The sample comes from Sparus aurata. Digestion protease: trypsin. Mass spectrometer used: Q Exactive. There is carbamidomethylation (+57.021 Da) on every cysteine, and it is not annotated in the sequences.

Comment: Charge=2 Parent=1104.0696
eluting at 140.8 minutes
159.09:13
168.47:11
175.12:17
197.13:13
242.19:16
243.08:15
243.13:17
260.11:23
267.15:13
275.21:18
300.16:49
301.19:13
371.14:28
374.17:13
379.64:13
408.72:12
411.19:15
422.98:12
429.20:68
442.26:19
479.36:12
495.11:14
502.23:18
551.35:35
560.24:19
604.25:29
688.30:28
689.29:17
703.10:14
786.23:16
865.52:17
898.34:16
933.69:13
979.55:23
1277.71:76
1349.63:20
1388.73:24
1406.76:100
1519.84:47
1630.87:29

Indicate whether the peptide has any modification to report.
Modifications to report: none.

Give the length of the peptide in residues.
Peptide length = 19 residues.

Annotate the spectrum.
int LK = 242.19, int LE = 243.13, int MQ = 260.11, y2 = 275.21, b3 = 300.16, int LEM = 374.17, b4-H2O = 411.19, b4 = 429.20, int LEMQ = 502.23, y4 = 551.35, b5 = 560.24, b6 = 688.30, y8 = 979.55, y11 = 1277.71, y12-H2O = 1388.73, y12 = 1406.76, y13 = 1519.84, y14-NH3 = 1630.87

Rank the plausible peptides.
ADLEMQIEGLQDELAYLKK
Confidence: confident
Not ruled out: n/a

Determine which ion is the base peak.
m/z 1406.76 is identified as y12, representing the last 12 residues (EGLQDELAYLKK), charge 1+.

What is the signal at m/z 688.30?
The peak at m/z 688.30 is assigned to b6, which represents the first 6 residues (ADLEMQ), charge 1+.

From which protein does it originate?
Type I keratin-like protein (C0LMQ3), residues 101 to 119 (not unique: other genes encoding it, 1).